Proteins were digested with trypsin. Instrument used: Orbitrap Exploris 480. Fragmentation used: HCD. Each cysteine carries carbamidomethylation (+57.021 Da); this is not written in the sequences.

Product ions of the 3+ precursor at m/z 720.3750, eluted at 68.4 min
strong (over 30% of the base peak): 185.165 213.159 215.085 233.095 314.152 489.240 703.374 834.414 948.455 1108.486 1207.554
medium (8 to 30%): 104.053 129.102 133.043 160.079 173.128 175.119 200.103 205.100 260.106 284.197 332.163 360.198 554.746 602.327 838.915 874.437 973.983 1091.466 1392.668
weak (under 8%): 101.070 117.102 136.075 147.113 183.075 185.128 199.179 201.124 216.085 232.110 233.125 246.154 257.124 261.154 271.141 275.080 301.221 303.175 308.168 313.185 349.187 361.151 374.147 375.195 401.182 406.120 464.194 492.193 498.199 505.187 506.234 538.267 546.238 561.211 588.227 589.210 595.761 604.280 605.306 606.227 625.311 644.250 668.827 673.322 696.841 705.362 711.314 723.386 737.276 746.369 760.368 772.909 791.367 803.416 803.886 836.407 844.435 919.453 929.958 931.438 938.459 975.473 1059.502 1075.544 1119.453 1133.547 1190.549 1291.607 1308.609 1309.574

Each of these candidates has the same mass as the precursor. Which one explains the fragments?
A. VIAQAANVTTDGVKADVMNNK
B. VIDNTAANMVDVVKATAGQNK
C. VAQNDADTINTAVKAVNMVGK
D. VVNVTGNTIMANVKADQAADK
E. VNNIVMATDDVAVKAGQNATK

Pick A, VIAQAANVTTDGVKADVMNNK.

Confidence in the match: 0.99
What each peak is: {"147.113": "y1", "261.154": "y2", "375.195": "y3", "506.234": "y4", "605.306": "y5", "791.367": "y7", "919.453": "y8", "1075.544": "y10", "1291.607": "y12", "1392.668": "y13", "696.841": "y13^2", "746.369": "y14^2", "838.915": "y16^2", "874.437": "y17^2", "938.459": "y18^2", "973.983": "y19^2", "213.159": "b2", "284.197": "b3", "129.102": "y1-H2O", "929.958": "y18-NH3^2", "185.165": "a2", "257.124": "int AAN", "313.185": "int IAQ", "101.070": "Q immonium", "104.053": "M immonium"}
Probable co-eluting peptide: MTVCNMTIEGGAR (2+), giving y1 175.119, b2 233.095, y2 246.154, y3 303.175, b3 332.163, y4 360.198, y5 489.240, b4 492.193, y7 703.374, b6 737.276, y8 834.414, y9 948.455, y10 1108.486, y11 1207.554